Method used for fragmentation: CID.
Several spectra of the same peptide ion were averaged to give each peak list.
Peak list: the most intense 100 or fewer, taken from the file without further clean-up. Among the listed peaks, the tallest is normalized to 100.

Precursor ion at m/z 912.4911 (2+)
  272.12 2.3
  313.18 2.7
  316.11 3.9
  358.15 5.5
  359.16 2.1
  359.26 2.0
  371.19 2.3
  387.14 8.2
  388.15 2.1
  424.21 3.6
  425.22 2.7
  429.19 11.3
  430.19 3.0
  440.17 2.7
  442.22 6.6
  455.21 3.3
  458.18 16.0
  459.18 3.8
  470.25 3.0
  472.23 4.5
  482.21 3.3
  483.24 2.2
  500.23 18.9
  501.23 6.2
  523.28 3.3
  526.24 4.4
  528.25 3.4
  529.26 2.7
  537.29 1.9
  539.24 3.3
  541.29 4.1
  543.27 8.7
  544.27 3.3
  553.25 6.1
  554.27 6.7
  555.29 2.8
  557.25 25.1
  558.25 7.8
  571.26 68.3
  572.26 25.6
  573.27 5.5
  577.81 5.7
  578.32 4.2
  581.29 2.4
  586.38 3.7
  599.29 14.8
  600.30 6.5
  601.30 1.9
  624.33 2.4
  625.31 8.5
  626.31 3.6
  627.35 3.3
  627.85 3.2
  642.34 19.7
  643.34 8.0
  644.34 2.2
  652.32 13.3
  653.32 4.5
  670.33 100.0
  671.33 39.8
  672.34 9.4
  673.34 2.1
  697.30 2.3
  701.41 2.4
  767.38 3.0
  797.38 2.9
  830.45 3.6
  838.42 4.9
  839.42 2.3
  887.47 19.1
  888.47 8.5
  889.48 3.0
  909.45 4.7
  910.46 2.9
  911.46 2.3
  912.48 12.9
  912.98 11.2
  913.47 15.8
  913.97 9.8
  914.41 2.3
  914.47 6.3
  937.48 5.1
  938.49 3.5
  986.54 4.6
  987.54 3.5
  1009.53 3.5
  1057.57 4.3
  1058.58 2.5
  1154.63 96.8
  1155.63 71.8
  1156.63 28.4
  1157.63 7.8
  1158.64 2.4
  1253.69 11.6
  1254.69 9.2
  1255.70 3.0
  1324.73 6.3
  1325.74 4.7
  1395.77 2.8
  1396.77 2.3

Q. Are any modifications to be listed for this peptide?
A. None to report.

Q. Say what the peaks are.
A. y3 +LVK (359.26), y5 +QV (586.38), y6 +D (701.41), y7 +E (830.45), y8 +G (887.47), y9 +V (986.54), y10 +A (1057.57), y11 +P (1154.63), y11(2+) (577.81), y12 +V (1253.69), y12(2+) (627.35), y13 +A (1324.73), y14 +A (1395.77), b3 +LDE (358.15), b4 +A (429.19), b5 +A (500.23), b6 +A (571.26), b7 +V (670.33), b8 +P (767.38), b9 +A (838.42), b10 +V (937.48), b5-H2O (482.21), b6-H2O (553.25), b7-H2O (652.32), a5 (472.23), a6 (543.27), a7 (642.34), precursor(2+) (912.48), internal EAA (272.12), internal AAAV (313.18), internal DEA (316.11), internal DEAA (387.14), b3 iso1 (359.16), internal DEAA iso1 (388.15), b4 iso1 (430.19), b5 iso1 (501.23), a6 iso1 (544.27), b6 iso1 (572.26), b6 iso2 (573.27), y11(2+) iso1 (578.32), y12(2+) iso1 (627.85), a7 iso1 (643.34), a7 iso2 (644.34), b7-H2O iso1 (653.32), b7 iso1 (671.33), b7 iso2 (672.34), b7 iso3 (673.34), b9 iso1 (839.42), y8 iso1 (888.47), y8 iso2 (889.48), precursor(2+) iso1 (912.98), precursor(2+) iso2 (913.47), precursor(2+) iso3 (913.97), b10 iso1 (938.49), y9 iso1 (987.54), y10 iso1 (1058.58), y11 iso1 (1155.63), y11 iso2 (1156.63), y11 iso3 (1157.63), y12 iso1 (1254.69), y12 iso2 (1255.70), y13 iso1 (1325.74), y14 iso1 (1396.77)

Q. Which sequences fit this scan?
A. LDEAAAVPAVGEDQVLVK (0.99)

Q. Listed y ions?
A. y3, y5, y6, y7, y8, y9, y10, y11, y12, y13 and y14.